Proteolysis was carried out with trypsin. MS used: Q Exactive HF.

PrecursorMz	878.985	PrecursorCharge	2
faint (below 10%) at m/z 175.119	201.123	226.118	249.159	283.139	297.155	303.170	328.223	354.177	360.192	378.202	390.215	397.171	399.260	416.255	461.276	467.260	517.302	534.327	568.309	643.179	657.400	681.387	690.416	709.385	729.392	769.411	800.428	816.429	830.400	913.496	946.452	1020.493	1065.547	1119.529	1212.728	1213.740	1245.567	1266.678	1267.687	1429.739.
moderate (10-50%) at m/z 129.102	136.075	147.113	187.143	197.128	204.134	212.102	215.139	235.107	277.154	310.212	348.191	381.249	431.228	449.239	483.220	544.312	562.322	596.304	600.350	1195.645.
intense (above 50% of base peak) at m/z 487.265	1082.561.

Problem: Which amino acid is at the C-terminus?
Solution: Lysine (K)

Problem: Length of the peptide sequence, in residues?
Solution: A total of 16 residues.

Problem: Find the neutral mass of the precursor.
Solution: (m/z − 1.00728) × 2 = 1755.955 Da.

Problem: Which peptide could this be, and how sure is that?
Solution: ITIYAIPNAAELPWGK
Est. probability: 0.99

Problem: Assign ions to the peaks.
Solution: y1-H2O 129.102 | imm Y 136.075 | y1 147.113 | a2 187.143 | b2-H2O 197.128 | y2 204.134 | internal PN 212.102 | b2 215.139 | internal YA 235.107 | internal IY-CO 249.159 | internal IY 277.154 | internal PNA 283.139 | b3-H2O 310.212 | b3 328.223 | internal IYA 348.191 | internal PNAA 354.177 | internal TIY-H2O 360.192 | internal TIY 378.202 | y3 390.215 | internal TIYA 449.239 | internal IYAI 461.276 | internal PNAAE 483.220 | y4 487.265 | a5 534.327 | b5-H2O 544.312 | b5 562.322 | internal PNAAEL 596.304 | y5 600.350 | b6-H2O 657.400 | y6 729.392 | y7 800.428 | y10 1082.561 | y11 1195.645 | y12 1266.678 | y12 isotope 1267.687 | y13 1429.739